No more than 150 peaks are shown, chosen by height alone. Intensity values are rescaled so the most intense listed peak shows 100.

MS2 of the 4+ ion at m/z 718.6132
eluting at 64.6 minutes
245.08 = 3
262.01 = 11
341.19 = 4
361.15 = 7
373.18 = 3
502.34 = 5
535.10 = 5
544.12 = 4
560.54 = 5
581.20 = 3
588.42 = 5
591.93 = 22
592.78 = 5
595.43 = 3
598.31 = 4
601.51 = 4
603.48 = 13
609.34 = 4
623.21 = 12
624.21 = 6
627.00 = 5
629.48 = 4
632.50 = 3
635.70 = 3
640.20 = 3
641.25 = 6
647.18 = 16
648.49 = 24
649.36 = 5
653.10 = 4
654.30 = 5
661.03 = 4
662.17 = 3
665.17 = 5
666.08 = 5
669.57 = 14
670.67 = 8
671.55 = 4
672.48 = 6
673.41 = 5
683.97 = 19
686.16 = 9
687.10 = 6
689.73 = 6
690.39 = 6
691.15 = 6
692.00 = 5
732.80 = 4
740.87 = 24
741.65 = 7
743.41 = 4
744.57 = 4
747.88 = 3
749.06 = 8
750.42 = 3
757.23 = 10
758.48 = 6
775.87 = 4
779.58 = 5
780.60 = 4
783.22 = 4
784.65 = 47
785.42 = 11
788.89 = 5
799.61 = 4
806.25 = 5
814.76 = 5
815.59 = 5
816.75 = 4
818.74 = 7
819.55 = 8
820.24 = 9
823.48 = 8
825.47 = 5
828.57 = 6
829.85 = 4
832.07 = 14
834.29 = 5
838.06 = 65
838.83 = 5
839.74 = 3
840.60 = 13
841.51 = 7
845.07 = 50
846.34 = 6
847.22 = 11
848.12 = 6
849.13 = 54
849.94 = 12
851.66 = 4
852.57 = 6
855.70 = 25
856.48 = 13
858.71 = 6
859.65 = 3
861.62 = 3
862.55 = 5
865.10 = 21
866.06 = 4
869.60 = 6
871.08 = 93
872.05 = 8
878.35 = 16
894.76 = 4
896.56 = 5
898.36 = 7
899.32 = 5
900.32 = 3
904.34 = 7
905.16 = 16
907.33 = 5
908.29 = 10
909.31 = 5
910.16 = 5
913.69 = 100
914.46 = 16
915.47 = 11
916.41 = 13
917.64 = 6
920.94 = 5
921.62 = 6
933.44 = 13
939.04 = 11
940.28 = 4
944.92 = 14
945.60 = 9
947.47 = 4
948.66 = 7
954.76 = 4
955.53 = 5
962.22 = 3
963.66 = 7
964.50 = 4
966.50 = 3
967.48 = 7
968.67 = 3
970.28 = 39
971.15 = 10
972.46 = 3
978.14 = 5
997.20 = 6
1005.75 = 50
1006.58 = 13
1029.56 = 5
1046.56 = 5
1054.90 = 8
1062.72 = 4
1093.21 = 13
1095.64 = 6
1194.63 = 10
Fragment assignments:
262.01  b(2)
361.15  b(3)
373.18  y(3)
591.93  y(10)^2+
647.18  y(17)^3+
648.49  y(11)^2+
683.97  y(12)^2+
740.87  y(13)^2+
784.65  y(14)^2+
838.06  y(23)^3+
845.07  b(16)^2+
849.13  y(15)^2+
871.08  y(24)^3+
913.69  y(16)^2+
916.41  b(9)-17
933.44  b(9)
955.53  y(8)
970.28  y(17)^2+
1005.75  y(18)^2+
1046.56  b(10)
Sequence: FNVGTDDIAIEESNAIIND(-h2o)GKYHVVR
Conf.: 0.80
Alternatives: something else (prob. 0.20)
Precursor neutral mass: 2870.424 Da

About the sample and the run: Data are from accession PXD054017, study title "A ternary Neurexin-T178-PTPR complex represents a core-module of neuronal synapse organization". Organisms in this study: Mus musculus and Rattus norvegicus. Conditions of this sample: material: brain membrane fraction; treatment: affinity purification with anti-NRX1-3; method: Orbitrap Elite, CID top10. Digestion: trypsin. These are CID spectra. Fragments were measured at unit resolution, so match them within 0.5 m/z.